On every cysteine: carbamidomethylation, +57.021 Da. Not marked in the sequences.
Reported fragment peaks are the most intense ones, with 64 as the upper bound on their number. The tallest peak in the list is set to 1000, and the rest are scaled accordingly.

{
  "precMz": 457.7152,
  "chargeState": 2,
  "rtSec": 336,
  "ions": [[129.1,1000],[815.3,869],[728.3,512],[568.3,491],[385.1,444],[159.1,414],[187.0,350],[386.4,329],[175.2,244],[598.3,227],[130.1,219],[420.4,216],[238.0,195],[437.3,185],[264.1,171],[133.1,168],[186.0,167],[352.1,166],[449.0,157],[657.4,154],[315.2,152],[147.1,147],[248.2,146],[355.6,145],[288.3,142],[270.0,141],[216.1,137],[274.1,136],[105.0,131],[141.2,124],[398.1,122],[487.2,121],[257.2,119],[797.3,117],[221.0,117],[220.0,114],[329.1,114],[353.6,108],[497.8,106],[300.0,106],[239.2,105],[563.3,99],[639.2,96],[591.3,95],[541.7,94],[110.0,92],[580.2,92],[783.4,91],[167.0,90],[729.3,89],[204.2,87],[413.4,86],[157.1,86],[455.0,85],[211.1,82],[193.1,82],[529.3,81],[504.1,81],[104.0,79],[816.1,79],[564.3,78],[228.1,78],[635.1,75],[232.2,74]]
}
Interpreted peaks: y_1 175.2; y_2 274.1; y_3 437.3; y_4 568.3; y_5 728.3; y_6 815.3; b_2 187.0; y_1-H2O 157.1; y_2-NH3 257.2; b_3-H2O 329.1; a_2 159.1; precursor-H2O 2+ 449.0; immonium M 104.0; y_5 13C 729.3; y_6 13C 816.1
Possible identities:
1. VSCMYVR - confident, 99%
Monoisotopic mass: 913.4150 Da
Error: +0.9 ppm
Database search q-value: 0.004
Measured neutral mass: 913.416 Da
Order not shown by the fragments: none

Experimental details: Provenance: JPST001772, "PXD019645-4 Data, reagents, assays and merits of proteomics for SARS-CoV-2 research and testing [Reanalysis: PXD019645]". For digestion, trypsin was used. MS instrument: Orbitrap Fusion Lumos. Fragments were measured at unit resolution, so match them within 0.5 m/z.